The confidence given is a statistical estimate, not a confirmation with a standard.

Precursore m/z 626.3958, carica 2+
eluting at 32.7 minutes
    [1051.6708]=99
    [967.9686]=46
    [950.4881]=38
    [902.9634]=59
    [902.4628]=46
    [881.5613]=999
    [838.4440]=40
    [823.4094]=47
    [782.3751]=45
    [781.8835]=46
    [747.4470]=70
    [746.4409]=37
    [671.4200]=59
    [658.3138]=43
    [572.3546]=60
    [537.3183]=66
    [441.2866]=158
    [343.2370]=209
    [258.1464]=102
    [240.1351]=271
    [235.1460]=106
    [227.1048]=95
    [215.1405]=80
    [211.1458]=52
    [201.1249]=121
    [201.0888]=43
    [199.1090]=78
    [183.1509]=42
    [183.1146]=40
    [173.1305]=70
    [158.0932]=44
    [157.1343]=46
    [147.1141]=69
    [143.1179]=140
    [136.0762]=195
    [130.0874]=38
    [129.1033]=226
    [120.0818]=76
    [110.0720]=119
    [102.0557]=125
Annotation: 572.3546 = y(5), 671.4200 = y(6), 881.5613 = y(8), 441.2866 = y(8) 2+, 1051.6708 = y(10), 201.1249 = b(2), 258.1464 = b(3), 158.0932 = y(1)-NH3, 183.1146 = b(2)-H2O, 240.1351 = b(3)-H2O, 173.1305 = a(2), 183.1509 = internal IP-CO, 211.1458 = internal IP
Leading candidate: VTGIPLVNLAVR (highly likely, 90%)
Mods: none
Elemental formula: C57H102N16O15
Calculated monoisotopic mass: 1250.7711 Da
Mass error: +4.8 ppm
Bonds covered: 5 of 11
From protein: Carbamoyl phosphate synthase large chain (carB, A0A8S0X3P5)
Residues the ladder does not order: V1-T2, P5-L6, N8-R12

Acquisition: Sample origin: Acididesulfobacillus acetoxydans. Sample conditions: strain: DSM 29876; material: cells; medium: anoxic basal medium with glycerol and yeast extract; time: mid-exponential phase; treatment: nitrate as electron acceptor (20 mM nitrate). Peptides were produced with trypsin as the protease. MS2 spectra: HCD, acquired on Orbitrap Exploris 480.